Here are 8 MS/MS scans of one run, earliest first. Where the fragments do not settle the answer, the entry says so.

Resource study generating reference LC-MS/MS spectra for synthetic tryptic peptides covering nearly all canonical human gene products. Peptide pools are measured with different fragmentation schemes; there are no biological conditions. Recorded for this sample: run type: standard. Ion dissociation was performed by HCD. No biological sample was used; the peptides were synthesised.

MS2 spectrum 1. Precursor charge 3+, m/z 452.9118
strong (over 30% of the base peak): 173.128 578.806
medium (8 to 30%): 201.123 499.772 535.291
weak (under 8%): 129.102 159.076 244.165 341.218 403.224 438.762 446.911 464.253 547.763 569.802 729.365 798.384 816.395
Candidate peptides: {"SISAAGRSQASPPK": "fairly confident"}
Explained intensity: 94% | Cleavages seen: 6 of 13 | Order not shown by the fragments: S1-I2, G6-S11, P13-K14
Identified fragments: 244.165 [y2], 341.218 [y3], 464.253 [y9++], 499.772 [y10++], 535.291 [y11++], 578.806 [y12++], 201.123 [b2], 129.102 [y1-H2O], 569.802 [y12-H2O++], 173.128 [a2], 446.911 [precursor-H2O+++], 159.076 [int SA]

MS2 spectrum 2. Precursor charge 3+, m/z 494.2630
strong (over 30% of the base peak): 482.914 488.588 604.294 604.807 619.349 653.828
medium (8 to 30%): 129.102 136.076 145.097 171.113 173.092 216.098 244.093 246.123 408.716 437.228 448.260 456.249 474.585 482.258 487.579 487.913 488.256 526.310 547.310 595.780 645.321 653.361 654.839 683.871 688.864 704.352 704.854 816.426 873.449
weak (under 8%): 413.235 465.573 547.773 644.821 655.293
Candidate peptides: {"NEWRPPAGAQKAR": "fairly confident"}
Explained intensity: 36% | Cleavages seen: 4 of 12 | Order not shown by the fragments: P5-R13
Identified fragments: 448.260 [y9++], 526.310 [y10++], 619.349 [y11++], 413.235 [y11+++], 683.871 [y12++], 456.249 [y12+++], 244.093 [b2], 645.321 [b12-NH3++], 216.098 [a2], 488.256 [precursor-H2O+++], 488.588 [precursor-NH3+++]

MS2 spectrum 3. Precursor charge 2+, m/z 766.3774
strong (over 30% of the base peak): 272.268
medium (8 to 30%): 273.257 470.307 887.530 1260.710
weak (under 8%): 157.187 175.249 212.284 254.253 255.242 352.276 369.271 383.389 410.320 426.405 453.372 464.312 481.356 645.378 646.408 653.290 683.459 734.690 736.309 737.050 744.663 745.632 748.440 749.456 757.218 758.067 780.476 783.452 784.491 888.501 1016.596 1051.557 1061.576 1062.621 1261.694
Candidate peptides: {"VGPRAPPPDEEDPR": "tentative"}
Identified fragments: none

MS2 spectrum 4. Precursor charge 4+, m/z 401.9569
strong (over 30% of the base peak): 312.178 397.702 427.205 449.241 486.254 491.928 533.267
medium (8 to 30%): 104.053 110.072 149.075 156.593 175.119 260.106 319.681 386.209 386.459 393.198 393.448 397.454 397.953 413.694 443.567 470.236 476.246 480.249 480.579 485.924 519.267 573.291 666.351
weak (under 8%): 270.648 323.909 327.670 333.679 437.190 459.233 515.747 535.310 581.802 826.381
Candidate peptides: {"MQLRHIGDNIDHR": "confident"}
Explained intensity: 71% | Cleavages seen: 9 of 12 | Order not shown by the fragments: L3-H5, G7-D8
Identified fragments: 175.119 [y1], 312.178 [y2], 156.593 [y2++], 427.205 [y3], 270.648 [y4++], 327.670 [y5++], 826.381 [y7], 413.694 [y7++], 470.236 [y8++], 449.241 [y11+++], 491.928 [y12+++], 260.106 [b2], 666.351 [b5], 333.679 [b5++], 476.246 [b8++], 533.267 [b9++], 397.454 [precursor-H2O++++], 397.702 [precursor-NH3++++], 535.310 [int QLRH], 104.053 [immonium M], 110.072 [immonium H], 397.953 [precursor-NH3++++ 13C]

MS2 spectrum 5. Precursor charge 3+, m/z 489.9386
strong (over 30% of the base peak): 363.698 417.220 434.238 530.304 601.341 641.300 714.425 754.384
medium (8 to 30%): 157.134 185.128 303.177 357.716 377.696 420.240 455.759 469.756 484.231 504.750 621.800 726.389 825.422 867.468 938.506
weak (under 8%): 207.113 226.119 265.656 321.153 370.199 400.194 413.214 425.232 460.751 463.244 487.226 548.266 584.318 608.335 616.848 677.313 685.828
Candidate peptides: {"SQRDPGILALNGAR": "confident"}
Explained intensity: 78% | Cleavages seen: 7 of 13 | Order not shown by the fragments: S1-D4, P5-G6, G12-R14
Identified fragments: 303.177 [y3], 417.220 [y4], 530.304 [y5], 265.656 [y5++], 601.341 [y6], 714.425 [y7], 357.716 [y7++], 487.226 [b4], 641.300 [b6], 321.153 [b6++], 754.384 [b7], 377.696 [b7++], 867.468 [b8], 434.238 [b8++], 938.506 [b9], 469.756 [b9++], 400.194 [y4-NH3], 584.318 [y6-NH3], 425.232 [b8-H2O++], 460.751 [b9-H2O++], 726.389 [a7], 157.134 [int LA-CO], 185.128 [int LA]

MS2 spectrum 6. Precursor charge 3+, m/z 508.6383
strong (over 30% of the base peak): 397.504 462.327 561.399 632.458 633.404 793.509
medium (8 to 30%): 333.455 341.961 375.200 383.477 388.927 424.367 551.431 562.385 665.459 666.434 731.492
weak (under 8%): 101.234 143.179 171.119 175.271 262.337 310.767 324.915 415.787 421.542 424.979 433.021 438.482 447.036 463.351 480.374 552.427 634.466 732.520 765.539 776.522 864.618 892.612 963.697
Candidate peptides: {"PRLLANQVAVSLSR": "tentative"}
Identified fragments: 462.327 [b4-H2O]

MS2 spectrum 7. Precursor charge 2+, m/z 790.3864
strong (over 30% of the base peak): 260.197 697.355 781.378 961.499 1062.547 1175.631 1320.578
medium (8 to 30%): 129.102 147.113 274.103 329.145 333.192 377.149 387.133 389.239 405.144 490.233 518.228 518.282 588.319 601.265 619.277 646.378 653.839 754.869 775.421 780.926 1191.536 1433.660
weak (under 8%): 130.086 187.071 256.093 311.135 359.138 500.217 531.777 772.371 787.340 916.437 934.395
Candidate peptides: {"ADSMLTWEKEELK": "confident"}
Explained intensity: 92% | Cleavages seen: 12 of 12 | Order not shown by the fragments: none
Identified fragments: 147.113 [y1], 260.197 [y2], 389.239 [y3], 518.282 [y4], 646.378 [y5], 775.421 [y6], 961.499 [y7], 1062.547 [y8], 531.777 [y8++], 1175.631 [y9], 588.319 [y9++], 653.839 [y10++], 697.355 [y11++], 754.869 [y12++], 187.071 [b2], 274.103 [b3], 405.144 [b4], 518.228 [b5], 619.277 [b6], 934.395 [b8], 1191.536 [b10], 1320.578 [b11], 1433.660 [b12], 129.102 [y1-H2O], 130.086 [y1-NH3], 256.093 [b3-H2O], 387.133 [b4-H2O], 500.217 [b5-H2O], 601.265 [b6-H2O], 787.340 [b7-H2O], 377.149 [a4], 490.233 [a5], 781.378 [precursor-H2O++]

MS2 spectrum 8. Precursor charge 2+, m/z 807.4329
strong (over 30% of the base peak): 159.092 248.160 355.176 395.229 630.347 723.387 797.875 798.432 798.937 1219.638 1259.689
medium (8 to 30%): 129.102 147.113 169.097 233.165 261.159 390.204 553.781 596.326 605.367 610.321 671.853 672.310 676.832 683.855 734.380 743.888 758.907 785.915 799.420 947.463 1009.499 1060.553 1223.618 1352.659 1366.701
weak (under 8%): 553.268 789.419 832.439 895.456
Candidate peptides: {"PAWPTWRNPIFTK": "confident"}
Explained intensity: 72% | Cleavages seen: 9 of 12 | Order not shown by the fragments: P4-R7
Identified fragments: 147.113 [y1], 248.160 [y2], 395.229 [y3], 605.367 [y5], 1259.689 [y10], 630.347 [y10++], 723.387 [y11++], 758.907 [y12++], 169.097 [b2], 355.176 [b3], 895.456 [b7], 1009.499 [b8], 553.781 [b9++], 1219.638 [b10], 610.321 [b10++], 1366.701 [b11], 683.855 [b11++], 734.380 [b12++], 129.102 [y1-H2O], 798.432 [precursor-H2O++], 233.165 [int IF-CO], 261.159 [int IF], 159.092 [immonium W], 798.937 [precursor-H2O++ 13C]